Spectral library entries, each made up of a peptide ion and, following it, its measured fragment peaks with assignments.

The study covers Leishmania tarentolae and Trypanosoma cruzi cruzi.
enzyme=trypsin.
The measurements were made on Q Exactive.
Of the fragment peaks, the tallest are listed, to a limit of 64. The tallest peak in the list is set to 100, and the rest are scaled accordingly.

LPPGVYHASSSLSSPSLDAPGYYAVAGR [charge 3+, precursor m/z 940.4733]
211.14|14 <b2>
232.14|4 <y2>
254.11|3
280.17|6 <internal PSL-H2O>
298.18|2 <internal PSL>
303.18|10 <y3>
318.14|3 <internal PGY>
351.20|2 <internal PPGV>
402.25|5 <y4>
413.20|21 <internal PSLD>
456.25|2
466.23|2
473.28|9 <y5>
477.24|10 <y9++>
483.23|2
484.24|7 <internal PSLDA>
500.24|5
512.77|3 <y10++>
539.77|4 <b11-H2O++>
552.24|2 <internal PGYYA>
583.29|4
617.79|4
626.80|3
636.35|10 <y6>
651.32|3
683.34|2 <b14-H2O++>
718.86|6 <y14++>
722.36|2
799.41|6 <y7>
835.45|3 <b8>
841.91|3
856.43|13 <y8>
922.48|2 <b9>
953.48|100 <y9>
981.48|2
999.49|2
1024.52|30 <y10>
1068.52|3
1078.53|3 <b11-H2O>
1086.52|3
1096.54|7 <b11>
1137.53|2
1139.55|31 <y11>
1155.55|5
1173.56|4
1183.56|3
1191.61|3 <b12-H2O>
1209.62|6 <b12>
1252.62|12 <y12>
1270.60|6
1278.65|4 <b13-H2O>
1296.66|7 <b13>
1305.15|4
1339.66|8 <y13>
1347.67|5
1365.68|11 <b14-H2O>
1383.69|15 <b14>
1436.72|21 <y14>
1523.74|4 <y15>
1585.75|4
1610.79|4 <y16>
1656.79|3
1795.88|3 <b18>
1866.92|5 <b19>
Certainty: firm, 99%